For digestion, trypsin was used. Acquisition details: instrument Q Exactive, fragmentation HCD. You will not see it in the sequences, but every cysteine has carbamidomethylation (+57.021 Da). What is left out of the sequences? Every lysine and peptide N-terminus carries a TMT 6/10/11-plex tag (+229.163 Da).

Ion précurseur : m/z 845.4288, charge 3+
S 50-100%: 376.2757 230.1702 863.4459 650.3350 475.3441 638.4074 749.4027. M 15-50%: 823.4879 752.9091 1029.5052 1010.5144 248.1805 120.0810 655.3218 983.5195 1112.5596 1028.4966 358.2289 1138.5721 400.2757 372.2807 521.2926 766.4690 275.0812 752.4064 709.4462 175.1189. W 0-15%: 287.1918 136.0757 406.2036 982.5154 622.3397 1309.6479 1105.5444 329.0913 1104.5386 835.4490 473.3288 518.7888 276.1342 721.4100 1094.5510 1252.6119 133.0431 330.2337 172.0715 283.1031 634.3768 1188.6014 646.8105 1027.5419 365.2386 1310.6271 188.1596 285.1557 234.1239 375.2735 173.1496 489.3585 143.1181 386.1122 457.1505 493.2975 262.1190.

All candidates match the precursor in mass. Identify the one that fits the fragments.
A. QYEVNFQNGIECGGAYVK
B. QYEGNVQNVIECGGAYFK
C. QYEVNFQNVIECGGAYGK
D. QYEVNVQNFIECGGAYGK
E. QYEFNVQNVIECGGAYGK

Candidate A.

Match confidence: firm, 99%
Peaks accounted for: [(120.08, "immonium F"), (133.04, "immonium C(cam)"), (136.08, "immonium Y"), (172.07, "internal NG"), (230.17, "cleaved tag"), (234.12, "internal NF-CO"), (262.12, "internal NF"), (275.08, "internal CGG"), (276.13, "internal FQ"), (285.16, "internal NGI"), (330.23, "a1"), (358.23, "b1"), (376.28, "y1"), (475.34, "y2"), (493.30, "a2"), (521.29, "b2"), (622.34, "a3"), (638.41, "y3"), (650.34, "b3"), (709.45, "y4"), (721.41, "a4"), (749.40, "b4"), (766.47, "y5"), (823.49, "y6"), (835.45, "a5"), (863.45, "b5"), (982.52, "a6"), (983.52, "y7"), (1010.51, "b6"), (1094.55, "y8-H2O"), (1112.56, "y8"), (1138.57, "b7"), (1252.61, "b8"), (1309.65, "b9")]